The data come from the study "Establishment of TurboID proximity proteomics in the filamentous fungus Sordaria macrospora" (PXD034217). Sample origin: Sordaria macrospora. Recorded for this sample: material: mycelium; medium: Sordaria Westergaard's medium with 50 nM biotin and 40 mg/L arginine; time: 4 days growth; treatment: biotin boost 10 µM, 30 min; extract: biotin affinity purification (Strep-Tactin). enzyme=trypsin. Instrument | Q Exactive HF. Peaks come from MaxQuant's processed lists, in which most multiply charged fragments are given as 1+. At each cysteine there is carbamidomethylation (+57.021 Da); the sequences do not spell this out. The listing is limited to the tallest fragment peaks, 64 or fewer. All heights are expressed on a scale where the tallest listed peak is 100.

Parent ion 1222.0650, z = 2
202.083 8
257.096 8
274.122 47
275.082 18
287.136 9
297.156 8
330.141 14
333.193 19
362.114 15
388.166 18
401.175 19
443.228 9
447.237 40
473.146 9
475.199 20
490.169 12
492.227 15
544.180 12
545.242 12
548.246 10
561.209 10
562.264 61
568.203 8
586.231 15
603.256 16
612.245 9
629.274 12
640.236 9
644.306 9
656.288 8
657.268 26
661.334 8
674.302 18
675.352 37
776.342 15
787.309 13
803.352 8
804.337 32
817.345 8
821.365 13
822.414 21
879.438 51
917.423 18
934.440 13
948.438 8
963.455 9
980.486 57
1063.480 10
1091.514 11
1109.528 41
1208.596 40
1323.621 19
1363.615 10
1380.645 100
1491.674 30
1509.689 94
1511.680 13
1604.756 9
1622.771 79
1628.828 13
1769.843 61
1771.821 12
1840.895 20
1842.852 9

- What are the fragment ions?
  1380.65 = y12, 1509.69 = y13, 1622.77 = y14, 1769.84 = y15, 562.26 = y4, 980.49 = y8, 879.44 = y7, 274.12 = b2, 1109.53 = y9, 1208.60 = y10, 447.24 = y3, 675.35 = y5, 804.34 = b7-NH3, 1491.67 = y13-H2O, 657.27 = b6-NH3, 822.41 = y6, 1840.90 = y16, 475.20 = b4, 333.19 = y2, 1323.62 = y11, 388.17 = b3, 674.30 = b6, 917.42 = b8-NH3, 275.08 = CN internal, 603.26 = b5, 586.23 = b5-NH3, 362.11 = CNS internal, 330.14 = NSQ internal, 821.37 = b7, 934.44 = b8, 490.17 = CNSQ internal, 545.24 = y4-NH3, 1091.51 = y9-H2O, 1363.62 = y12-NH3, 1063.48 = b9, 1604.76 = y14-H2O, 287.14 = SQA internal, 963.46 = y8-NH3, 803.35 = b7-H2O, 656.29 = b6-H2O, 202.08 = NS internal

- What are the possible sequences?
  LCNSQAFIEGDVETGFIDNWK - 0.99

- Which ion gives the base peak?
  Peak m/z 1380.645 -> y12: the last 12 residues (GDVETGFIDNWK), charge 1+.

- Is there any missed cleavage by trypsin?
  Zero missed sites.